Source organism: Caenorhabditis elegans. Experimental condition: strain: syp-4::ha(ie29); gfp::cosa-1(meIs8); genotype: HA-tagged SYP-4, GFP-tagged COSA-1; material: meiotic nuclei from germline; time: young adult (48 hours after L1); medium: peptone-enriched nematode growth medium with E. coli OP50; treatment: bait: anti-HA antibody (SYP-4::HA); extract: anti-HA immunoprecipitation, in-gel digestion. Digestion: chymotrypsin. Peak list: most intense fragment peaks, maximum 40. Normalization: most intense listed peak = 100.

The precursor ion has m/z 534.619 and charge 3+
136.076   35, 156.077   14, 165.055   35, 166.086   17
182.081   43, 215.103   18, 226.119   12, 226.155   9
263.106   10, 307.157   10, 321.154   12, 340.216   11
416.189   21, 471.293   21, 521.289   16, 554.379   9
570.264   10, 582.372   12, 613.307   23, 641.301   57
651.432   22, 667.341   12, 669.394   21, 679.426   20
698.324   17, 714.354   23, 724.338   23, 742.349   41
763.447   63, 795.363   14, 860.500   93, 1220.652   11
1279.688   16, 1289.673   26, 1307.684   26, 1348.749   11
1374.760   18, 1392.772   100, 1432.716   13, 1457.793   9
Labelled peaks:
y1	182.08
y6	763.45
y7	860.50
y13	1457.79
b4	416.19
b6	570.26
b7	641.30
b7(2+)	321.15
b8	742.35
b12	1220.65
b13	1307.68
b8-H2O	724.34
b13-H2O	1289.67
a7	613.31
a8	714.35
a13	1279.69
internal PGA	226.12
internal PRKSI	582.37
internal PPRKSI	679.43
immonium Y	136.08
Proposed sequence: GSDRPGATPPRKSIY, 99%
Mods: none; Monoisotopic mass: 1600.8322 Da; Explained intensity: 59%; Backbone bonds with an ion: 9 of 14; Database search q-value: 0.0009; From protein: LEM protein 2 (lem-2, Q9XTB5); Location: 213-227; Protein's organism: Caenorhabditis elegans; Precursor neutral mass: 1600.835 Da